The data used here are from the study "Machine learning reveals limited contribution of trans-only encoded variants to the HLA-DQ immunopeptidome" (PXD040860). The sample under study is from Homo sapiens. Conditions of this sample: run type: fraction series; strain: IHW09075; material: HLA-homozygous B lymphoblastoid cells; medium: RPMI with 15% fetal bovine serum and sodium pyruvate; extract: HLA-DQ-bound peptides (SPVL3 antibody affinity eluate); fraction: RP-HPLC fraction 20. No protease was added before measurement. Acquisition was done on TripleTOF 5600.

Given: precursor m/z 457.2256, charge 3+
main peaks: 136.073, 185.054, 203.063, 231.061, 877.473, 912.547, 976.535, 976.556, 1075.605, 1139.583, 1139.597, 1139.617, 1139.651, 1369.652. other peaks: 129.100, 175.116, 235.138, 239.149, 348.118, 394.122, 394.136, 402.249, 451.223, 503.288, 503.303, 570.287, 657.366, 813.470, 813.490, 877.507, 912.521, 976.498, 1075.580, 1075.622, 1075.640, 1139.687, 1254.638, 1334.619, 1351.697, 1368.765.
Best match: DDYVRAM[+15.9949]TNLR
Est. probability: 0.99
PTMs: oxidation on M7
Mass error: +6.8 ppm
Cleavages seen: 7 of 10
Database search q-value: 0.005
Precursor neutral mass: 1368.655 Da
Ions assigned:
* 136.073 = immonium Y
* 175.116 = y(1)
* 203.063 = a(2)
* 231.061 = b(2)
* 394.122 = b(3)
* 402.249 = y(3)
* 451.223 = parent-H2O+++
* 503.288 = y(4)
* 570.287 = y(9)++
* 657.366 = y(6)-CH4SO
* 813.470 = y(7)-CH4SO
* 877.473 = y(7)
* 912.547 = y(8)-CH4SO
* 976.535 = y(8)
* 1075.605 = y(9)-CH4SO
* 1139.597 = y(9)
* 1254.638 = y(10)
* 1369.652 = parent